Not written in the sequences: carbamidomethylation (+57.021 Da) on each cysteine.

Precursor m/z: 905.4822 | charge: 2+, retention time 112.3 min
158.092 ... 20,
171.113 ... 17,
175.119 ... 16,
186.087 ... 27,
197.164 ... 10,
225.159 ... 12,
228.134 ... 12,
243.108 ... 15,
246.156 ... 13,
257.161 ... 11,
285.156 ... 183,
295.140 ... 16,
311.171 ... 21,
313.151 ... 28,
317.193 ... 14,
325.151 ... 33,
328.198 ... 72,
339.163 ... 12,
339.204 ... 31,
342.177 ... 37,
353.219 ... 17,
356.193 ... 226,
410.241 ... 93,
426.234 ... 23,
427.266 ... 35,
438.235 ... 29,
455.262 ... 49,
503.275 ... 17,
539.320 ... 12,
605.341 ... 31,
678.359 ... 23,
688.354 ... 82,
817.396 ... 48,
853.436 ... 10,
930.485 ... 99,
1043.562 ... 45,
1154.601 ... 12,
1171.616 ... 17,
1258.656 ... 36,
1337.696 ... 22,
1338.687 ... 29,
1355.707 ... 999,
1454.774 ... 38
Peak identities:
m/z 1355.707: y12+
m/z 356.193: b4+
m/z 285.156: b3+
m/z 930.485: y8+
m/z 688.354: y6+
m/z 328.198: a4+
m/z 455.262: b5+
m/z 817.396: y7+
m/z 1043.562: y9+
m/z 1454.774: y13+
m/z 1258.656: y11+
m/z 427.266: a5+
m/z 438.235: b5-NH3+
m/z 1338.687: y12-NH3+
m/z 313.151: int. PSQ
m/z 186.087: int. NA
m/z 426.234: int. PSQI
m/z 678.359: y12++
m/z 1337.696: y12-H2O+
m/z 158.092: y1-NH3+
m/z 1171.616: y10+
m/z 171.113: b2+
m/z 503.275: y4+
m/z 175.119: y1+
m/z 295.140: int. PSQ-H2O
m/z 317.193: y3+
m/z 246.156: y2+
m/z 228.134: int. LN
m/z 1154.601: y10-NH3+
m/z 539.320: int. PSQIL
m/z 339.163: b4-NH3+
m/z 257.161: a3+
Candidate peptides:
1) GLNAVPSQILEGQWAAR (prob. 99%)
Mods: none
Elemental formula: C80H128N24O24
Precursor mass error: -1.9 ppm
Cleavages seen: 14 of 16
Organism: Homo sapiens
Precursor neutral mass: 1808.950 Da
Termini: one end was not made by the enzyme

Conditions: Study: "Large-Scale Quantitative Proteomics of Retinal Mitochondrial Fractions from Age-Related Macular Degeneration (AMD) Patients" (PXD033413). Sample source (organism): Homo sapiens. Experimental condition: material: retinal pigment epithelium, organelle-enriched fraction; clinical group: no AMD (Minnesota Grading System stage 1). Digest: trypsin. Instrument of acquisition: Orbitrap Fusion Lumos.